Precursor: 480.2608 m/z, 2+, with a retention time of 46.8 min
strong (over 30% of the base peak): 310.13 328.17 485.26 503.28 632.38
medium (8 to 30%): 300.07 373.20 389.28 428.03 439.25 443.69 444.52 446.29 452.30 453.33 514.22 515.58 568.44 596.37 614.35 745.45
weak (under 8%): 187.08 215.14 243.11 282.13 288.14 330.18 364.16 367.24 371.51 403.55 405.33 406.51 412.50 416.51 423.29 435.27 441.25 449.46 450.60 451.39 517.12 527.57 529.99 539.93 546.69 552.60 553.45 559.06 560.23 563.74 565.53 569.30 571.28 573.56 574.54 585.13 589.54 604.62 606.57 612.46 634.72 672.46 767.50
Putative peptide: [Formyl]-VSLEGGTLR 85% / VS[Formyl]LEGGTLR 5%
Too few site-determining ions to place the modification firmly.
Formula: C40H70N12O15
Calculated monoisotopic mass: 958.5084 Da
Explained intensity: 55%
Bonds covered: 6 of 8
Neutral mass: 958.507 Da
Ion assignments (top candidate): {"y2": 288.14, "y3": 389.28, "y4": 446.29, "y5": 503.28, "y6": 632.38, "y7": 745.45, "y7++": 373.20, "b2": 215.14, "b3": 328.17, "b5": 514.22, "b6": 571.28, "b7": 672.46, "y6-H2O": 614.35, "b3-H2O": 310.13, "b4-H2O": 439.25, "a2": 187.08, "a3": 300.07}

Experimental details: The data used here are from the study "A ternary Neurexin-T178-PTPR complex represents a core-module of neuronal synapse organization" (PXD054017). The study covers Mus musculus and Rattus norvegicus. The proteins had been digested by trypsin. The fragments were produced by CID. The fragment scans are low resolution (about ±0.5 m/z).